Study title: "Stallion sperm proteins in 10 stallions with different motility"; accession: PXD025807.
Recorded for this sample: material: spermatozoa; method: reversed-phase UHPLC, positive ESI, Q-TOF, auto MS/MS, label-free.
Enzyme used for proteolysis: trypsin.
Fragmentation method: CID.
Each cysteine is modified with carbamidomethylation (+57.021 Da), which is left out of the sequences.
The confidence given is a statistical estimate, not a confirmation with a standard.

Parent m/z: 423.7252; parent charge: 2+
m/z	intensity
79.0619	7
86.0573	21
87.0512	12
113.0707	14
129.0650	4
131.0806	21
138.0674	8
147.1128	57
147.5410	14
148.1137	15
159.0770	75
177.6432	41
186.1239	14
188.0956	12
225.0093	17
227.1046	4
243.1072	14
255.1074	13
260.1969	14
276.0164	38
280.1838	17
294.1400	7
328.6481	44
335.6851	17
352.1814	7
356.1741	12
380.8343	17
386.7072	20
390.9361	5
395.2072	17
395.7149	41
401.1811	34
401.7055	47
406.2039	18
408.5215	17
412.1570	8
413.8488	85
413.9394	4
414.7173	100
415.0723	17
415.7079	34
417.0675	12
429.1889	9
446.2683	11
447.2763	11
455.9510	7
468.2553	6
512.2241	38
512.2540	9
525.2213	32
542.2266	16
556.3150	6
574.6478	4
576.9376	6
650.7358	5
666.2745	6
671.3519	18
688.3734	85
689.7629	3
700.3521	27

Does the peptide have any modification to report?
No modifications to list.

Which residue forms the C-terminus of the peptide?
It is lysine (K).

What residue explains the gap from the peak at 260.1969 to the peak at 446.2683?
Subtraction gives 186.0714, which matches the residue mass of tryptophan (W) (186.0793).

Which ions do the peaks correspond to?
- y1 +K, 147.1128
- y2 +I, 260.1969
- y3 +W, 446.2683
- y5 +NQ, 688.3734
- b2 +GT, 159.0770
- b4 +NQ, 401.1811
- b6 +WI, 700.3521
- y5-NH3, 671.3519
- y6-NH3^2+, 386.7072
- b3-H2O, 255.1074
- a2, 131.0806
- prec-H2O^2+, 414.7173
- internal NQW, 429.1889

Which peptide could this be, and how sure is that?
GTNQWIK 0.85 / something unlisted 0.15